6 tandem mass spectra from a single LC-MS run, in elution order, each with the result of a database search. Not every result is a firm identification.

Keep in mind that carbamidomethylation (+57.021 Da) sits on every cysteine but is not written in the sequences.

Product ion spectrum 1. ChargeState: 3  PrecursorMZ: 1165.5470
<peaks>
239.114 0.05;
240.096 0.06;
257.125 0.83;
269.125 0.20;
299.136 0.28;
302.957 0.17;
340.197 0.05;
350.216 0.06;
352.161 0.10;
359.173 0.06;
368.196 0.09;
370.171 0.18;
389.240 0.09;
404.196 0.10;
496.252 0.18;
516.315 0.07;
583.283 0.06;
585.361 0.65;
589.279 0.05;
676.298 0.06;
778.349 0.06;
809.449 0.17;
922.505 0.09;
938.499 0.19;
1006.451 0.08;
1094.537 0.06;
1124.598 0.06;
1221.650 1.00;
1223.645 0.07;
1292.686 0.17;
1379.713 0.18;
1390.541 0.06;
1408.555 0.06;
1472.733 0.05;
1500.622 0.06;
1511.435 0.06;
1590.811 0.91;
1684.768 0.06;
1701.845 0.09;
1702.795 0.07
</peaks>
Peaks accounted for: 389.240 is y3 +LEK, 585.361 is y5 +PV, 809.449 is y7 +SH, 938.499 is y8 +E, 1124.598 is y10 +SV, 1221.650 is y11 +P, 1292.686 is y12 +A, 1379.713 is y13 +S, 1590.811 is y15 +PN, 257.125 is b3 +NAA, 404.196 is b4 +F, 589.279 is b6 +GQ, 676.298 is b7 +S, 1408.555 is b16, 1701.845 is y16-17, 239.114 is b3-18, 240.096 is b3-17, 1390.541 is b16-18, 269.125 is internal-PGN, 299.136 is internal-NSP, 368.196 is internal-PGNV, 370.171 is internal-PNSA, 496.252 is internal-PGNVQ
Top candidate: NAAFGQSGGAGSDSNSPGNVQPNSAPSVESHPVLEK as its M+1 isotope
Conf.: 75%
Other contenders: NAAFGQSGGAGSDSNSPGN[Deamidated]VQPNSAPSVESHPVLEK (5%)
Deamidation and a 13C precursor both add about 1 Da.

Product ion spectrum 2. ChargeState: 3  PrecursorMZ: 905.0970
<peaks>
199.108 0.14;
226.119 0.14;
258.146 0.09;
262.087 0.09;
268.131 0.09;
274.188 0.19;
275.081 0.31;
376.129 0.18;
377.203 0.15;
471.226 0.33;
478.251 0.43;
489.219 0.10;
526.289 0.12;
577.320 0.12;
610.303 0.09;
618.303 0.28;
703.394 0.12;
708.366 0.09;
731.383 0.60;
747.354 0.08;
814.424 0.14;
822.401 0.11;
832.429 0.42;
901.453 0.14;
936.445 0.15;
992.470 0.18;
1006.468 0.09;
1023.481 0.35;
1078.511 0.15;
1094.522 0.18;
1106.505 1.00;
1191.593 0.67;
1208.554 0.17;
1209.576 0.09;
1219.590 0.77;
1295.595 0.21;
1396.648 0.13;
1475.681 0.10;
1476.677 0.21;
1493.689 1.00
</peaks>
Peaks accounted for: 377.203 is y3 +TEK, 478.251 is y4 +T, 577.320 is y5 +V, 708.366 is y6 +M, 822.401 is y7 +N, 936.445 is y8 +N, 1023.481 is y9 +S, 1094.522 is y10 +A, 1208.554 is y11 +N, 1295.595 is y12 +S, 1396.648 is y13 +T, 1493.689 is y14 +P, 747.354 is y14^2, 471.226 is b4, 618.303 is b5 +F, 731.383 is b6 +L, 832.429 is b7 +T, 992.470 is b8 +C, 1106.505 is b9 +N, 1219.590 is b10 +I, 610.303 is b10^2, 258.146 is y2-18, 1006.468 is y9-17, 1475.681 is y14-18, 1476.677 is y14-17, 814.424 is b7-18, 703.394 is a6, 1078.511 is a9, 1191.593 is a10, 199.108 is internal-PT, 262.087 is internal-TC, 275.081 is internal-CN, 376.129 is internal-TCN
Top candidate: RNAEFLTCNIPTSNASNNMVTTEK as its M+1 isotope
Conf.: 90%
Chemical formula: C111H182N34O41S2 | Cleavages seen: 18 of 23

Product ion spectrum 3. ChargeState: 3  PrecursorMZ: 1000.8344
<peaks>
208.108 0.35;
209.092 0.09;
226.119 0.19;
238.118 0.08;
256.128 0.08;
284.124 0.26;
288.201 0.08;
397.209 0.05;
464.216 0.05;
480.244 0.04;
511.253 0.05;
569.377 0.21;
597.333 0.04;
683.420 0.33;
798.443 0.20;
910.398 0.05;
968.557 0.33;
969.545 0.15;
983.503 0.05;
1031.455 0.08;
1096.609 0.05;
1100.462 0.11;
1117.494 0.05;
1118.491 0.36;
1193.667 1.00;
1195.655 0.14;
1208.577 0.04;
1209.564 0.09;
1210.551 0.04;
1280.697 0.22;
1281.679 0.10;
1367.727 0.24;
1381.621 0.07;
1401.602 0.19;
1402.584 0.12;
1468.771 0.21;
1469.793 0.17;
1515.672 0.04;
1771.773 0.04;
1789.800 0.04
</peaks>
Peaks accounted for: 288.201 is y2 +LR, 569.377 is y5 +PAL, 683.420 is y6 +N, 798.443 is y7 +D, 968.557 is y9 +GL, 1096.609 is y10 +Q, 1193.667 is y11 +P, 597.333 is y11^2, 1280.697 is y12 +S, 1367.727 is y13 +S, 1468.771 is y14 +T, 226.119 is b2 +QP, 208.108 is b2-18, 209.092 is b2-17, 464.216 is b5-17, 1031.455 is b10-17, 1117.494 is b11-18, 1118.491 is b11-17, 1401.602 is b14-17, 1789.800 is b18-17, 238.118 is internal-PGT-18, 256.128 is internal-PGT, 284.124 is internal-PGE, 397.209 is internal-PGEI, 511.253 is internal-PQGLD
Top candidate: QPPGTQQSHSSPGEITSSPQGLDNPALLR as its M+1 isotope
Conf.: 90%
Chemical formula: C126H203N39O46 | Cleavages seen: 11 of 28

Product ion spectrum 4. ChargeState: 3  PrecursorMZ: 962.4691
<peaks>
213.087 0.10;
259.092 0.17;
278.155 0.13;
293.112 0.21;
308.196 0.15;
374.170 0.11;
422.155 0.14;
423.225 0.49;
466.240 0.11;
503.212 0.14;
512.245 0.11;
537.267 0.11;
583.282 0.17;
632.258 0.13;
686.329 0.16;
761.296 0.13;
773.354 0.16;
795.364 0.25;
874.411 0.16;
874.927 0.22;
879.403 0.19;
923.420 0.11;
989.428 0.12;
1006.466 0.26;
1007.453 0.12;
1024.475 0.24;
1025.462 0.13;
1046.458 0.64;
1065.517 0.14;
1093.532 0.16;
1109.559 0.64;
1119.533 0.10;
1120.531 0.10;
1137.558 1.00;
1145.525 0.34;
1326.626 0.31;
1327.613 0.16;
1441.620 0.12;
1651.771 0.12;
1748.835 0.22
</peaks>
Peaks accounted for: 278.155 is y2 +MK, 879.403 is y7, 1065.517 is y9 +SV, 1326.626 is y11 +NF, 1441.620 is y12 +N[Deamidated], 1651.771 is y14 +PL, 1748.835 is y15 +P, 874.927 is y15^2, 512.245 is b4, 583.282 is b5 +A, 795.364 is b7 +PD, 923.420 is b8 +Q, 1024.475 is b9 +T, 1137.558 is b10 +L, 1006.466 is b9-18, 1007.453 is b9-17, 1119.533 is b10-18, 1120.531 is b10-17, 1109.559 is a10, 213.087 is internal-PD, 308.196 is internal-LPP, 423.225 is internal-PPLN[Deamidated], 537.267 is internal-PPLN[Deamidated]N
Top candidate: ERPEAPDQTLPPLN[Deamidated]NFSVAECQLMK
Conf.: 55%
Other contenders: ERPEAPDQTLPPLNN[Deamidated]FSVAECQLMK (45%)
These differ only in where the modification sits.

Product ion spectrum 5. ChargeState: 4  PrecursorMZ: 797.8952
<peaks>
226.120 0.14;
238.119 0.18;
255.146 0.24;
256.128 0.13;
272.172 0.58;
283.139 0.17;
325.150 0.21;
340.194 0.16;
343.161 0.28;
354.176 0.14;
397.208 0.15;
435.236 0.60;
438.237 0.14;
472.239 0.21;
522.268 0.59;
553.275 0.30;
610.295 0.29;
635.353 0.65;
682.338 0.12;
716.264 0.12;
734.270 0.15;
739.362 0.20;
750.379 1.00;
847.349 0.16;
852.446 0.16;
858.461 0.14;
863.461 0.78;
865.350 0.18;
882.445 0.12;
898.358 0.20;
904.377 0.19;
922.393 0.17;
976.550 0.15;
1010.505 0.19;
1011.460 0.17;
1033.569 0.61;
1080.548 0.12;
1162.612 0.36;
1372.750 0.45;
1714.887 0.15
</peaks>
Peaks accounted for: 272.172 is y2 +PR, 435.236 is y3 +Y, 522.268 is y4 +S, 635.353 is y5 +L, 750.379 is y6 +D, 863.461 is y7 +L, 976.550 is y8 +L, 1033.569 is y9 +G, 1162.612 is y10 +E, 1372.750 is y12 +PL, 922.393 is b10, 255.146 is y2-17, 904.377 is b10-18, 226.120 is internal-QP, 238.119 is internal-PSA-18, 256.128 is internal-PSA, 283.139 is internal-GPGA, 343.161 is internal-PSAS, 354.176 is internal-PGAGA, 397.208 is internal-PLEG
Top candidate: TTCSSGSALGPGAGAAQPSASPLEGLLDLSYPR
Conf.: 90%
Chemical formula: C135H218N38O49S | Cleavages seen: 11 of 32

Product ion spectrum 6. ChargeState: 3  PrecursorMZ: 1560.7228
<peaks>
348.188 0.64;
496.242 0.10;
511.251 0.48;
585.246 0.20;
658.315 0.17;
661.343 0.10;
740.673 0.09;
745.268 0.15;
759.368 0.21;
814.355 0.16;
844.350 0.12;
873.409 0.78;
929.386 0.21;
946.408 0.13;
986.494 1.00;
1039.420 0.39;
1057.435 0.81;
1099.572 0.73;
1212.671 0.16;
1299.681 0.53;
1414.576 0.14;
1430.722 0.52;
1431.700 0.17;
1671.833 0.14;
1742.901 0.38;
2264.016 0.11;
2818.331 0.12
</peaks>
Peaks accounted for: 348.188 is y3 +SNK, 511.251 is y4 +Y, 658.315 is y5 +F, 759.368 is y6 +T, 873.409 is y7 +N, 986.494 is y8 +I, 1099.572 is y9 +I, 1212.671 is y10 +L, 1299.681 is y11 +S, 1430.722 is y12 +M, 1742.901 is y15 +AQL, 585.246 is b5, 814.355 is b7 +TQ, 929.386 is b8 +D, 1057.435 is b9 +Q, 1414.576 is b12 +PME, 1431.700 is y25-17^2, 1039.420 is b9-18, 745.268 is internal-PMEEEE
Top candidate: PEETQTQDQPMEEEEVETFAFQ[Deamidated]AEIAQLMSLIINTFYSNK
Conf.: 55%
Other contenders: PEETQTQDQPMEEEEVETFAFQAEIAQLMSLIINTFYSNK as its M+1 isotope (35%)
Deamidation and a 13C precursor both add about 1 Da.

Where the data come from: The sample derives from Homo sapiens. Sample conditions: material: cell line; strain: OVCAR3. Proteins were subjected to digestion with trypsin. Fragmented by HCD.